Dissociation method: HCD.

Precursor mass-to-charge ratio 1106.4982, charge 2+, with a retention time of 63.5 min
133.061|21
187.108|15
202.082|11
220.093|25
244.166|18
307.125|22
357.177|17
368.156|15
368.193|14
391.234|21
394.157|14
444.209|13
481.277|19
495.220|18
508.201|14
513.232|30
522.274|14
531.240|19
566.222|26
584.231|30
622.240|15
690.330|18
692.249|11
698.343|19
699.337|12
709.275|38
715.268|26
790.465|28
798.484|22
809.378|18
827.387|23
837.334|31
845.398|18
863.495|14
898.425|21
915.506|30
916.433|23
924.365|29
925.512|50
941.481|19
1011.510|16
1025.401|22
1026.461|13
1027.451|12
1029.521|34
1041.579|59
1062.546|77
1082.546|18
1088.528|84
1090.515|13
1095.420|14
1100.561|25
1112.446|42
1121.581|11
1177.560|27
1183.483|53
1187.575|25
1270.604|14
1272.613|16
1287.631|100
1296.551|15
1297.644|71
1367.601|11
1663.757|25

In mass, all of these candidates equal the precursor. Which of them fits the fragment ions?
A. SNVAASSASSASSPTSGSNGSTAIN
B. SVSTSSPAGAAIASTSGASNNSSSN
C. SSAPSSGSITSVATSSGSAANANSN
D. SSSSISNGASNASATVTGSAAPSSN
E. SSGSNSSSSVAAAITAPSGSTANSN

Answer: B
The matched b and y ions number 2 for A, 18 for B, 2 for C, 4 for D and 2 for E.

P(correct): 99%
Labelled peaks:
* 133.061 = y_1
* 187.108 = b_2
* 202.082 = y_2-H2O
* 220.093 = y_2
* 307.125 = y_3
* 357.177 = b_4-H2O
* 368.193 = int PAGAA
* 394.157 = y_4
* 444.209 = b_5-H2O
* 481.277 = int PAGAAI
* 508.201 = y_5
* 531.240 = b_6-H2O
* 622.240 = y_6
* 692.249 = y_7-NH3
* 699.337 = b_8-H2O
* 709.275 = y_7
* 827.387 = b_10-H2O
* 837.334 = y_9
* 845.398 = b_10
* 898.425 = b_11-H2O
* 916.433 = b_11
* 924.365 = y_10
* 1011.510 = b_12-H2O
* 1029.521 = b_12
* 1082.546 = b_13-H2O
* 1095.420 = y_12-NH3
* 1100.561 = b_13
* 1112.446 = y_12
* 1183.483 = y_13
* 1367.601 = y_15
* 1663.757 = y_19